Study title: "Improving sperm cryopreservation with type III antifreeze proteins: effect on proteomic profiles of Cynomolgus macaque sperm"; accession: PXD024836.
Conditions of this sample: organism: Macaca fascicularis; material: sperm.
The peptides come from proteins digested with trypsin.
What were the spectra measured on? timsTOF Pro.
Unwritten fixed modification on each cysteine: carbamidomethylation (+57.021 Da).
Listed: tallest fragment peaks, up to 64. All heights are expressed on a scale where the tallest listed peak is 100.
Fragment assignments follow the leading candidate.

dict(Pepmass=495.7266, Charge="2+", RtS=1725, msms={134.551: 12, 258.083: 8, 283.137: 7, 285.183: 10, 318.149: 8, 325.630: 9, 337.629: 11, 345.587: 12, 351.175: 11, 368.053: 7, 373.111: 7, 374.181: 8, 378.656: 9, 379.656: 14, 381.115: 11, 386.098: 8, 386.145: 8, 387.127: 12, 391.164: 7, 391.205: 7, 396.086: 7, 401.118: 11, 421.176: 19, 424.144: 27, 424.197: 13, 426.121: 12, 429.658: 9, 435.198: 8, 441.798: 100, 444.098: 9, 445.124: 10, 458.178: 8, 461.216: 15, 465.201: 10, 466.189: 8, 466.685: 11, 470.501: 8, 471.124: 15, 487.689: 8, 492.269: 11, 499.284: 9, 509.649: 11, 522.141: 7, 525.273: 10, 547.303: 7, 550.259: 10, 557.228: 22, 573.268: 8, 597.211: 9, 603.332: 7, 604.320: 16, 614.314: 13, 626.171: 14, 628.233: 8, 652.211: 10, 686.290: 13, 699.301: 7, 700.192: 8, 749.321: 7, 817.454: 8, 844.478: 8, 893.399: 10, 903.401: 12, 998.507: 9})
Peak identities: y5 547.30, y6 604.32, y8 893.40, b3 387.13, b5 557.23
Shortlist: {"PECGLSAEK": "possible, 60%"}
Measured neutral mass: 989.439 Da